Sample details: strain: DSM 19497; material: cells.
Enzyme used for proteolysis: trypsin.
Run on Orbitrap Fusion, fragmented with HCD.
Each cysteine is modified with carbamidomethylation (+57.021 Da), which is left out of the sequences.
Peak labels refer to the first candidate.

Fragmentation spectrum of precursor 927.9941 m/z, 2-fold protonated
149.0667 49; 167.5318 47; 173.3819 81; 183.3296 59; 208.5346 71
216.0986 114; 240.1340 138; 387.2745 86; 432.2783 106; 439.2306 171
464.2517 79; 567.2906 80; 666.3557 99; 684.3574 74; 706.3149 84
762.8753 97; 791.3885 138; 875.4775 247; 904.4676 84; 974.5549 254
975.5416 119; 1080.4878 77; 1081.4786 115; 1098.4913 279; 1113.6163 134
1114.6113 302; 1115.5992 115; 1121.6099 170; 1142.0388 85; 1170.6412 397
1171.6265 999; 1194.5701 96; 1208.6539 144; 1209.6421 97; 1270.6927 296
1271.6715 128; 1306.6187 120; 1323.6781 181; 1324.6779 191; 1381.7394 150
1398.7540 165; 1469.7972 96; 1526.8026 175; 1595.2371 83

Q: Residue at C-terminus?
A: Lysine, K.

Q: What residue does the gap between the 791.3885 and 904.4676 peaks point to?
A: A gap of 113.0791 fits leucine or isoleucine (L/I), residue mass 113.0841.

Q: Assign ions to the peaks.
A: 432.2783 y4, 791.3885 y7, 904.4676 y8, 1114.6113 y10, 1171.6265 y11, 1270.6927 y12, 1398.7540 y13, 1469.7972 y14, 1526.8026 y15, 684.3574 b8, 1381.7394 y13-NH3, 240.1340 b3-H2O, 439.2306 b6-H2O, 567.2906 b7-H2O, 666.3557 b8-H2O

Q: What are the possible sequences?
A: GTVAGAQVGPLIDQ[Deamidated]DALTK (95%)

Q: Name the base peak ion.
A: Peak m/z 1171.6265 -> y11: the last 11 residues (GPLIDQDALTK), charge 1+.

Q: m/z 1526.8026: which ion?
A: m/z 1526.8026 is identified as y15, representing the last 15 residues (GAQVGPLIDQDALTK), charge 1+.

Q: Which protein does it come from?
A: Succinate-semialdehyde dehydrogenase [NADP(+)] GabD (gabD2, A0A0D8FTL2), residues 327 to 345.